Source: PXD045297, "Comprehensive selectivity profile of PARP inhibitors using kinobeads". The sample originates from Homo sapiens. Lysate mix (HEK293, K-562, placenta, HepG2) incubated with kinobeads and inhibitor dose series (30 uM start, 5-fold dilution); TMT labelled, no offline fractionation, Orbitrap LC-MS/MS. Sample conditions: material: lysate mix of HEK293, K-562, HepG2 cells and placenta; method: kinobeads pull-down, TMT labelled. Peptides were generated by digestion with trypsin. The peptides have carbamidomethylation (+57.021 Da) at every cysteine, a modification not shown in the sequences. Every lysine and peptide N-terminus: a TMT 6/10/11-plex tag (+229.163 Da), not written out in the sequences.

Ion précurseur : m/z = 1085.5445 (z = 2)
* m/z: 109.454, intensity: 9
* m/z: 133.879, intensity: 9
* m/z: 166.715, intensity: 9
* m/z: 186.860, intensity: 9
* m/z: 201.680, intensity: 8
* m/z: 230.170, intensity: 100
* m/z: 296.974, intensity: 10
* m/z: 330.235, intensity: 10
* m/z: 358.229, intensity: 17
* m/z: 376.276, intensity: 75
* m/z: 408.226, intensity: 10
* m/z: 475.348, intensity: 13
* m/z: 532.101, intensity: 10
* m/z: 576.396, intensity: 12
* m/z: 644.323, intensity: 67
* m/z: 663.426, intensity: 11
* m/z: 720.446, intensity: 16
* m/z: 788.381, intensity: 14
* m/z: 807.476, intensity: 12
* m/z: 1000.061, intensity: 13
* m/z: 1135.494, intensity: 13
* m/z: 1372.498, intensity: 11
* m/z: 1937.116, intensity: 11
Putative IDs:
* GANGDGSMSQTQSGSTVK [99%]
Mods: only the fixed ones
Molecular formula: C81[13C]8H150N24[15N]2O34S
Calculated mass: 2169.0738 Da
Mass error: +0.3 ppm
Share of listed intensity explained: 74%
Backbone bonds with an ion: 9 of 17
Source protein: Protease 1 (P15636)
Neutral mass: 2169.074 Da
Specificity: one end was not made by the enzyme
Residues whose order the peaks leave open: G1-A2, N3-D5, G6-S7, M8-Q12
Annotated peaks:
* m/z: 109.454, intensity: 9, ann: ?
* m/z: 133.879, intensity: 9, ann: ?
* m/z: 166.715, intensity: 9, ann: ?
* m/z: 186.860, intensity: 9, ann: ?
* m/z: 201.680, intensity: 8, ann: ?
* m/z: 230.170, intensity: 100, ann: intact tag
* m/z: 296.974, intensity: 10, ann: ?
* m/z: 330.235, intensity: 10, ann: a2
* m/z: 358.229, intensity: 17, ann: b2
* m/z: 376.276, intensity: 75, ann: y1
* m/z: 408.226, intensity: 10, ann: ?
* m/z: 475.348, intensity: 13, ann: y2
* m/z: 532.101, intensity: 10, ann: ?
* m/z: 576.396, intensity: 12, ann: y3
* m/z: 644.323, intensity: 67, ann: b5
* m/z: 663.426, intensity: 11, ann: y4
* m/z: 720.446, intensity: 16, ann: y5
* m/z: 788.381, intensity: 14, ann: b7
* m/z: 807.476, intensity: 12, ann: y6
* m/z: 1000.061, intensity: 13, ann: ?
* m/z: 1135.494, intensity: 13, ann: ?
* m/z: 1372.498, intensity: 11, ann: ?
* m/z: 1937.116, intensity: 11, ann: ?